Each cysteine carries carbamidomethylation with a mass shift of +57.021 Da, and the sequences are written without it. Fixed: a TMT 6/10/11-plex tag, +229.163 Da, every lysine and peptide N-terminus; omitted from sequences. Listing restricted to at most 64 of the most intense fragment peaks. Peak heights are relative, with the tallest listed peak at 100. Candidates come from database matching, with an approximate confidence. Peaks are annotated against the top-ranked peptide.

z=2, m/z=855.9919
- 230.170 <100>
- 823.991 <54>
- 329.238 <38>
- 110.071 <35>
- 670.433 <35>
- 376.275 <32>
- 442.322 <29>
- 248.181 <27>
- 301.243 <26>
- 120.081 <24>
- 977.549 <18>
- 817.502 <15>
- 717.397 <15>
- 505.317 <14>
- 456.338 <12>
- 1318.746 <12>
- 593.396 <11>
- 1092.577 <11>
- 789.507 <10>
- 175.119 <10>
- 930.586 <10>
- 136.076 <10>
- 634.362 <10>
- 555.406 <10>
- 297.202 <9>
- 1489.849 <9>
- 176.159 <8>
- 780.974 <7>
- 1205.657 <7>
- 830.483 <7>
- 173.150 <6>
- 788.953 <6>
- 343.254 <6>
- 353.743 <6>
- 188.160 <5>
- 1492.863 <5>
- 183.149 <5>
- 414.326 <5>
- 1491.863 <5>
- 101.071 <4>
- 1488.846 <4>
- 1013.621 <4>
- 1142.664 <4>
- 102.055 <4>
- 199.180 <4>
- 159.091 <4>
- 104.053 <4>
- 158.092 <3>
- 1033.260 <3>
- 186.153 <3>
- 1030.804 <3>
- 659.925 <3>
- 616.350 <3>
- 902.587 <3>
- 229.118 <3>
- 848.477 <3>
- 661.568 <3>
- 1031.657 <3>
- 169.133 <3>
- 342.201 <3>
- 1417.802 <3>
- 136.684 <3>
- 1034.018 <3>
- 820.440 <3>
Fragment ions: 376.275 (y1 +K), 505.317 (y2 +E), 634.362 (y3 +E), 329.238 (b1 +V), 442.322 (b2 +L), 555.406 (b3 +L), 670.433 (b4 +D), 817.502 (b5 +F), 930.586 (b6 +L), 616.350 (y3-H2O), 717.397 (y4-CH4SO), 830.483 (y5-CH4SO), 977.549 (y6-CH4SO), 1092.577 (y7-CH4SO), 1205.657 (y8-CH4SO), 1318.746 (y9-CH4SO), 1013.621 (b7-CH4SO), 1142.664 (b8-CH4SO), 301.243 (a1), 414.326 (a2), 789.507 (a5), 902.587 (a6), 823.991 (parent-CH4SO 2+), 342.201 (internal LLD), 102.055 (immonium E), 104.053 (immonium M), 120.081 (immonium F), 230.170 (whole tag)
Candidates, best first: {"VLLDFLM(ox)EEK": "99%"}
Modified residues: oxidation on M7 | Elemental formula: C73[13C]8H133N13[15N]2O22S | Error: +0.8 ppm | Matched intensity: 68% | Backbone bonds with an ion: 9 of 9 | Organism: Mus musculus | Order taken from the database: none

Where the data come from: The biological material was derived from Mus musculus. Sample conditions: material: primary lung fibroblasts; tmt channels: control, hypoosmotic, hyperosmotic, low temperature, high temperature (duplicates) mixed in one run. Enzyme: trypsin. Note that the data were acquired on Q Exactive with HCD fragmentation.